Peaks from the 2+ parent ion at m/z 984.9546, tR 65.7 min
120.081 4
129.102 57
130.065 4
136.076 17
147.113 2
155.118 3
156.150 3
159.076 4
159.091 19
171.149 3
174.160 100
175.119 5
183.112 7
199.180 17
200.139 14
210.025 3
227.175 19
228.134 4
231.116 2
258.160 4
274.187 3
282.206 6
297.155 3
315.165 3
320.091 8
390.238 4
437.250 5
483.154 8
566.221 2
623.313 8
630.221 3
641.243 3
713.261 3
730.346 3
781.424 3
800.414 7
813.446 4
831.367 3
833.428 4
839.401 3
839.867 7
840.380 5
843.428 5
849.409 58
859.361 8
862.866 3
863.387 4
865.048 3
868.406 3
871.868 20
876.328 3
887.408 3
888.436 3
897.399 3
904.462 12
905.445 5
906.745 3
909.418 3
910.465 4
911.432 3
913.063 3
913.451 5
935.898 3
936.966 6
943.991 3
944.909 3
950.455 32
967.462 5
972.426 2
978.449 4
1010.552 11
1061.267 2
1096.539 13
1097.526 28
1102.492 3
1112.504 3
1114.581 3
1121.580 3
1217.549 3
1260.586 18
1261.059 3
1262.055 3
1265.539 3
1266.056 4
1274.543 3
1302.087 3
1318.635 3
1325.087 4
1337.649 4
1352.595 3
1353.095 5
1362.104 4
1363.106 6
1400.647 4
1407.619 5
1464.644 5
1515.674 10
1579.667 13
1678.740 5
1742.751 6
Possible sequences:
- ILYN(deam)GM(ox)YFTPEGEYVR | 0.99
Chemical formula: C91H129N19O28S
Share of listed intensity explained: 40%
Bonds covered: 13 of 15
From protein: Argininosuccinate synthase (ARG1, A0A1D8PRR5)
Organism: Candida albicans
Measured neutral mass: 1967.895 Da
Annotated peaks:
y_1+: 175.119
y_2+: 274.187
y_3+: 437.250
y_5+: 623.313
y_7+: 849.409
y_8+: 950.455
y_9+: 1097.526
y_10+: 1260.586
y_11+: 1407.619
y_12+: 1464.644
y_13+: 1579.667
y_14+: 1742.751
y_14++: 871.868
b_2+: 227.175
b_3+: 390.238
b_10+: 1217.549
y_12-CH4SO+: 1400.647
y_13-CH4SO+: 1515.674
y_14-CH4SO+: 1678.740
y_14-CH4SO++: 839.867
y_14-H2O++: 862.866
b_9-H2O+: 1102.492
a_2+: 199.180
int. N(deam)GM(ox): 320.091
int. YN(deam)GM(ox): 483.154
Imm-F: 120.081
Imm-Y: 136.076

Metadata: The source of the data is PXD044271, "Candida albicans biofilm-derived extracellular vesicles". Source organism: Candida albicans. Sample details: strain: SC5314; material: biofilm-derived extracellular vesicles; medium: RPMI 1640 with HEPES; time: 48 h biofilm growth. For digestion, trypsin was used. Acquisition instrument: Q Exactive HF.